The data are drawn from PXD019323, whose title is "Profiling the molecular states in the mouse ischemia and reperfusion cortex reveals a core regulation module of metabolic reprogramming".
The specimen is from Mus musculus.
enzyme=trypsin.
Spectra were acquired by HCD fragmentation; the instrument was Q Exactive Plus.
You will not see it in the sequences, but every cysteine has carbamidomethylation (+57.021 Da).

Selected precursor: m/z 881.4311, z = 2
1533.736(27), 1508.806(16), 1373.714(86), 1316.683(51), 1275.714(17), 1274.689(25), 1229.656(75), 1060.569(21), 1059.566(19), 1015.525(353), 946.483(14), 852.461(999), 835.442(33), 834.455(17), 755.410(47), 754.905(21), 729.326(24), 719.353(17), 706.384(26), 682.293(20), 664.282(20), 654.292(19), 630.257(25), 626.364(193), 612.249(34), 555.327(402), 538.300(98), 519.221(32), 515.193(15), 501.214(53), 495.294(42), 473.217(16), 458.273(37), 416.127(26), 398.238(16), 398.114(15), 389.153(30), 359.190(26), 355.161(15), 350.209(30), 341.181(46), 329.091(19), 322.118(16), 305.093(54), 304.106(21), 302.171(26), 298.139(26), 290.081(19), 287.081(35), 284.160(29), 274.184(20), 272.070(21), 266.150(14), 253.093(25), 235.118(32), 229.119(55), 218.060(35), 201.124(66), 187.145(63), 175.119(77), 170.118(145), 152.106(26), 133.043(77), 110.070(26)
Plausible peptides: {"VECGSK[+86.0368]YPEAPPSVR": "good"}
Formula: C76H120N20O26S; Calculated mass: 1760.8403 Da; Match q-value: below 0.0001; From protein: Ubiquitin-conjugating enzyme E2 variant 2 (Ube2v2, Q9D2M8); Position in protein: 67-81
Fragment annotation: 133.04 [imm C(cam)], 175.12 [y(1)], 201.12 [a(2)], 218.06 [CG internal], 229.12 [b(2)], 266.15 [APP internal], 272.07 [EC-18 internal], 284.16 [PSV internal], 287.08 [CGS-18 internal], 290.08 [EC internal], 298.14 [PEA internal], 302.17 [SK[+86.0368] internal], 305.09 [CGS internal], 389.15 [b(3)], 458.27 [y(4)], 515.19 [b(5)-18], 519.22 [CGSK[+86.0368] internal], 538.30 [y(5)-17], 555.33 [y(5)], 626.36 [y(6)], 729.33 [b(6)-18], 755.41 [y(7)], 834.46 [y(8)-18], 835.44 [y(8)-17], 852.46 [y(8)], 1015.53 [y(9)], 1229.66 [y(10)], 1316.68 [y(11)], 1373.71 [y(12)], 1533.74 [y(13)]